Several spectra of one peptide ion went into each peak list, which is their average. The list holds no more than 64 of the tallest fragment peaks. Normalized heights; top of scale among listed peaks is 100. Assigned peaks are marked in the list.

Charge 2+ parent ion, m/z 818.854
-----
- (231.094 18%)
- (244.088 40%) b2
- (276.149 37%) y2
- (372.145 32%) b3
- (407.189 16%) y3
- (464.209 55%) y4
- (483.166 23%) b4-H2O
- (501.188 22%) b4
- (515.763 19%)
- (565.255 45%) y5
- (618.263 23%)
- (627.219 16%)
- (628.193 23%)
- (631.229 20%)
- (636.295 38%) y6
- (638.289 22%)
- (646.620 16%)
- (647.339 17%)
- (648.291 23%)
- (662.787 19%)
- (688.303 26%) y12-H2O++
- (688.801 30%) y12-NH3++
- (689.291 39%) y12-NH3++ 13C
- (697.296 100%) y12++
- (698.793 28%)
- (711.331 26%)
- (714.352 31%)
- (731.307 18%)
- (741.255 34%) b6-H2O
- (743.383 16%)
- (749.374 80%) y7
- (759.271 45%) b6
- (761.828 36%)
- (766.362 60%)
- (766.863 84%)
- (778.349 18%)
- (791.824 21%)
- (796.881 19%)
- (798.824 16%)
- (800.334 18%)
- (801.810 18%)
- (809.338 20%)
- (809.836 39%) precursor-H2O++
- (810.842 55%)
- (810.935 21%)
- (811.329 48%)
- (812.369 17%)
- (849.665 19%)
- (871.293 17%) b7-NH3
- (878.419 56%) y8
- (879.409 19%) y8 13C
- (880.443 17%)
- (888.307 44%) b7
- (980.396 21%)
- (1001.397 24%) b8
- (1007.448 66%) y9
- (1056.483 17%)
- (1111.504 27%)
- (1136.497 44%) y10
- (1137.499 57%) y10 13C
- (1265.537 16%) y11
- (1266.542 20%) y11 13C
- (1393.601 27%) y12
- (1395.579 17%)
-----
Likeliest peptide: N(+0.98)QQEEEELATGMEK 85% or NQ(+0.98)QEEEELATGMEK 10%
Order taken from the database: N1-Q2, E13-K14

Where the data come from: Taxonomy: Zea mays. The data were collected using CID fragmentation.